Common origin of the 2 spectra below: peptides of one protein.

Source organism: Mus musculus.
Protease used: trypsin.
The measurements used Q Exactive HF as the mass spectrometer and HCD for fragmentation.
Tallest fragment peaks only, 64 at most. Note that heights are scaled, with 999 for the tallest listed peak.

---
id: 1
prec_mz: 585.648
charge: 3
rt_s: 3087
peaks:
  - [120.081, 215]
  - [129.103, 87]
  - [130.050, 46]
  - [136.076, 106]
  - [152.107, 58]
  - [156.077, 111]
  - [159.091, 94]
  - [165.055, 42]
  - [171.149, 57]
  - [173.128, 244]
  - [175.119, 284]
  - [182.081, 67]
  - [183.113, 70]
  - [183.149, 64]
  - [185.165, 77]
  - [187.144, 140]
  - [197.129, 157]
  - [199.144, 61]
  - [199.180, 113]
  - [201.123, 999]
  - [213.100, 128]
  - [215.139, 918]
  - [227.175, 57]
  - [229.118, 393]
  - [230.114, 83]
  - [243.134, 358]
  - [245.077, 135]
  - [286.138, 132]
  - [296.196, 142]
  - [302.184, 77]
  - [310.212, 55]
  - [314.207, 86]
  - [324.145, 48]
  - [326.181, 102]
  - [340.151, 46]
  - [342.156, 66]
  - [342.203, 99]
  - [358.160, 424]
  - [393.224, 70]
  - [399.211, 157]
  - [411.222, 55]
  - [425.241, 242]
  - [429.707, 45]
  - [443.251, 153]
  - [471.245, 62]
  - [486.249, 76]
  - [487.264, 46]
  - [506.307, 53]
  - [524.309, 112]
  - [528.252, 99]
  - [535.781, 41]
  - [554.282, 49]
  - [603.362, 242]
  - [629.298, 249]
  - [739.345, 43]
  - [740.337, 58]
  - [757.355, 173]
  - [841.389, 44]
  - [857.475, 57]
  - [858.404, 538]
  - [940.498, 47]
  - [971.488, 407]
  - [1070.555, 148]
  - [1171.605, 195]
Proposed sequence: LEDLITVITQTESHR
Certainty: 0.99
Also possible: none
Assigned peaks:
internal TV-CO	173.13
y1	175.12
internal TV-H2O	183.11
internal LI-CO	199.18
internal TV	201.12
a2	215.14
internal LI	227.18
internal DL	229.12
internal TQ	230.11
b2	243.13
internal ED	245.08
internal ITV-H2O	296.20
internal ITV	314.21
b3-H2O	340.15
internal DLI	342.20
b3	358.16
y3	399.21
y7++	429.71
a4	443.25
b4	471.25
y8++	486.25
y4	528.25
y9++	535.78
y5	629.30
y6-H2O	739.35
y6-NH3	740.34
y6	757.36
y7	858.40
y8	971.49
y9	1070.56
y10	1171.61

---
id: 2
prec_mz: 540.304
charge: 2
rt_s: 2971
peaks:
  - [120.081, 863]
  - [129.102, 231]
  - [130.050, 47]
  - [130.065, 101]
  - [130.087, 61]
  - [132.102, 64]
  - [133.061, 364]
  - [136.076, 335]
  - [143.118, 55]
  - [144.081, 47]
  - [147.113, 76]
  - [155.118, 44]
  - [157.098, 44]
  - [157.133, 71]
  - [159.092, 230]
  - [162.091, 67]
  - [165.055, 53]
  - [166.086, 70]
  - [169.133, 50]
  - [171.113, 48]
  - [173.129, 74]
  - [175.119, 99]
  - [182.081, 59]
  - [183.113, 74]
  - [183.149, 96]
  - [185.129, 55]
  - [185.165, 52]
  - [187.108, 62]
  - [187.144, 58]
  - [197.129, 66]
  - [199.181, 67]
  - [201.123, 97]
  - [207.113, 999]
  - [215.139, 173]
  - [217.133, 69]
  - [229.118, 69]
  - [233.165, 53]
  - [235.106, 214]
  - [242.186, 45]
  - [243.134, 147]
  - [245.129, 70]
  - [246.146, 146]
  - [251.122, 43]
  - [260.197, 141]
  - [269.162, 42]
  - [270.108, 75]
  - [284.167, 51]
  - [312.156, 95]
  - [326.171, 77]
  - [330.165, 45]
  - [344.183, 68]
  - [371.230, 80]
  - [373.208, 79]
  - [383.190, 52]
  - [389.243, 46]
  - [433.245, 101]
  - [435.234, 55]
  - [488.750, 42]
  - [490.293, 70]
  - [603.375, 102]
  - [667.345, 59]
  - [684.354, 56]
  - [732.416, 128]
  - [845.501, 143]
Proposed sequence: SFLELTELK
Certainty: 0.99
Also possible: none
Assigned peaks:
immonium F	120.08
y1-H2O	129.10
y1-NH3	130.09
y1	147.11
a2	207.11
b2	235.11
y2-H2O	242.19
y2	260.20
internal ELT-H2O	326.17
internal ELT	344.18
y3-H2O	371.23
y3	389.24
y4	490.29
y5	603.38
y6	732.42
y7	845.50

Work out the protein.
V-type proton ATPase 116 kDa subunit a 4 (Atp6v0a4, Q920R6).

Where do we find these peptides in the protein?
SFLELTELK (120-128), LEDLITVITQTESHR (267-281).

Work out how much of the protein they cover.
24 of 833 amino acid residues (3%).